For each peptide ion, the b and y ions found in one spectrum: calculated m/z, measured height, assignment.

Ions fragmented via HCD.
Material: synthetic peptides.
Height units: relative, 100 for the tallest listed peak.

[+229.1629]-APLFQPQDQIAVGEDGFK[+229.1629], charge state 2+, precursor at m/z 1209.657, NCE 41
301.21 100 b1
376.28 44 y1
398.26 28 b2
511.34 51 b3
523.34 9 y2
580.37 80 y3
658.41 41 b4
695.39 16 y4
786.47 28 b5
824.44 5 y5
881.46 30 y6
980.53 12 y7
1051.56 15 y8
1126.61 5 b8
1164.65 3 y9
1254.67 2 b9
1292.70 1 y10
1632.84 1 y13

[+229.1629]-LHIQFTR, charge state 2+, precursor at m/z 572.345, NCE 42
175.12 94 y1
276.17 11 y2
343.25 73 b1
361.23 29 b4(2+)
401.22 5 y6(2+)
423.24 12 y3
480.31 100 b2
551.29 22 y4
593.40 32 b3
664.38 17 y5
721.46 14 b4
801.44 29 y6

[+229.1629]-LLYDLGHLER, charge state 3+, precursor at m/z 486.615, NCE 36
175.12 19 y1
277.66 39 y4(2+)
304.16 10 y2
306.17 13 y5(2+)
343.25 38 b1
362.71 5 y6(2+)
417.25 38 y3
456.34 57 b2
554.30 23 y4
611.33 52 y5
619.40 21 b3
724.41 16 y6
734.43 100 b4
839.44 12 y7
847.51 6 b5
904.53 18 b6
1002.50 4 y8

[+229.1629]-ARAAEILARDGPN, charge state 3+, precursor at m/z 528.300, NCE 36
133.06 12 y1
229.16 29 b2(2+)
230.11 37 y2
264.68 10 b3(2+)
287.14 12 y3
300.19 8 b4(2+)
301.21 5 b1
364.72 100 b5(2+)
421.26 25 b6(2+)
457.31 29 b2
477.80 59 b7(2+)
513.32 37 b8(2+)
558.26 7 y5
629.30 47 y6
648.88 11 b10(2+)
677.39 8 b11(2+)
728.43 11 b5
742.38 49 y7
855.47 19 y8
984.51 7 y9

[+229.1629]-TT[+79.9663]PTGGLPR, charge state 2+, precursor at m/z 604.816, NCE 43
175.12 72 y1
272.17 46 y2
331.22 34 b1
385.26 6 y3
442.28 8 y4
499.30 14 y5
512.23 6 b2
600.35 12 y6
697.40 100 y7

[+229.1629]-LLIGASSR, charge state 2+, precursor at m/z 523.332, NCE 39
175.12 71 y1
262.15 12 y2
343.25 95 b1
349.18 7 y3
420.22 7 y4
456.34 100 b2
477.24 36 y5
569.42 38 b3
590.33 40 y6
626.44 80 b4
697.48 43 b5
703.41 62 y7
784.51 19 b6

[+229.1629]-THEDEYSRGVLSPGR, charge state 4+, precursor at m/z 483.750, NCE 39
165.10 10 y3(2+)
175.12 54 y1
232.14 12 y2
234.64 45 b2(2+)
299.16 26 b3(2+)
329.19 57 y3
331.22 55 b1
356.68 74 b4(2+)
416.23 47 y4
421.20 17 b5(2+)
435.54 4 b9(3+)
464.77 25 y9(2+)
468.28 85 b2
468.56 5 b10(3+)
506.26 4 b11(3+)
529.31 31 y5
534.59 8 y14(3+)
535.27 5 b12(3+)
546.30 59 y10(2+)
597.32 4 b3
610.82 79 y11(2+)
624.30 4 b8(2+)
652.81 11 b9(2+)
668.34 100 y12(2+)
685.40 26 y7
702.34 19 b10(2+)
712.35 8 b4
732.86 39 y13(2+)
758.88 5 b11(2+)
802.40 4 b12(2+)

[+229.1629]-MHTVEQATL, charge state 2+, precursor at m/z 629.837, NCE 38
132.10 11 y1
233.15 30 y2
304.19 1 y3
349.70 29 b4(2+)
361.21 17 b1
414.22 85 b5(2+)
478.25 100 b6(2+)
498.27 47 b2
513.77 23 b7(2+)
599.32 50 b3
698.39 39 b4
827.43 51 b5
955.49 15 b6
1026.52 5 b7